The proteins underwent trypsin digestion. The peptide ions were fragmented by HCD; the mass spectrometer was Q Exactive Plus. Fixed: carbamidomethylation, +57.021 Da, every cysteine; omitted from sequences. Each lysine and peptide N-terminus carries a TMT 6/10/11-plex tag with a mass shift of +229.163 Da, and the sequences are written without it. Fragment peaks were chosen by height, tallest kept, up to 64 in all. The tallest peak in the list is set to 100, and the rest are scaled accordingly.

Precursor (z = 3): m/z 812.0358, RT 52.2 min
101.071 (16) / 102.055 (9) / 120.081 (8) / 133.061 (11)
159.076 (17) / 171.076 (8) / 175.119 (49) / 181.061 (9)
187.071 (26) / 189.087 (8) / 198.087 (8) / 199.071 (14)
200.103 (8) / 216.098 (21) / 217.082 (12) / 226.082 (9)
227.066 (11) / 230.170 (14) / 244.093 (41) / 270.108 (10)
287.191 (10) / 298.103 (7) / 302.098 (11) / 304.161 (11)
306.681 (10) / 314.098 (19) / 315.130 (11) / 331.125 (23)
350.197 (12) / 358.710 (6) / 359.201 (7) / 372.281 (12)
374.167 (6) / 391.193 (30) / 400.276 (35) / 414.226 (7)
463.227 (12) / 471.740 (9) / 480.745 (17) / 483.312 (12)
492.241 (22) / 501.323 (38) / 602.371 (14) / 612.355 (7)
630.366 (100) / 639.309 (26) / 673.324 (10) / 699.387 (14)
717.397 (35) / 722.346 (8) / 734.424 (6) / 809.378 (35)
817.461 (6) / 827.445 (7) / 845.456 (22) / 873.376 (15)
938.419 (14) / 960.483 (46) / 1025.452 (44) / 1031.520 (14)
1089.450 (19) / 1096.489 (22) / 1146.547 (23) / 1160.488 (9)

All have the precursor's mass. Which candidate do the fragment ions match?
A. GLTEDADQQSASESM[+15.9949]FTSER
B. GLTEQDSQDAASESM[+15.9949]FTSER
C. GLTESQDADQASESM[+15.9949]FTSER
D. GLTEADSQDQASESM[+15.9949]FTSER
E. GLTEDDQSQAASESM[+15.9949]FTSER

Answer: C (GLTESQDADQASESM[+15.9949]FTSER).

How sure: 90%
Assigned peaks: Imm-Q 101.071; Imm-E 102.055; Imm-F 120.081; internal-AS 159.076; internal-TS-H2O 171.076; y1+ 175.119; internal-DA 187.071; internal-TS 189.087; internal-SQ-H2O 198.087; internal-ES-H2O 199.071; internal-QA 200.103; internal-SQ 216.098; internal-ES 217.082; intact tag 230.170; internal-QD 244.093; b1+ 287.191; internal-DAD 302.098; y2+ 304.161; internal-QDA 315.130; internal-SQD 331.125; a2+ 372.281; y3-NH3+ 374.167; y3+ 391.193; b2+ 400.276; b3-H2O+ 483.312; y4+ 492.241; b3+ 501.323; a4+ 602.371; b4-H2O+ 612.355; b4+ 630.366; y5+ 639.309; b5-H2O+ 699.387; b5+ 717.397; y6-CH4SO+ 722.346; y7-CH4SO+ 809.378; a6+ 817.461; b6-H2O+ 827.445; b6+ 845.456; y7+ 873.376; y8-CH4SO+ 938.419; b7+ 960.483; y9-CH4SO+ 1025.452; b8+ 1031.520; y9+ 1089.450; y10-CH4SO+ 1096.489; b9+ 1146.547; y10+ 1160.488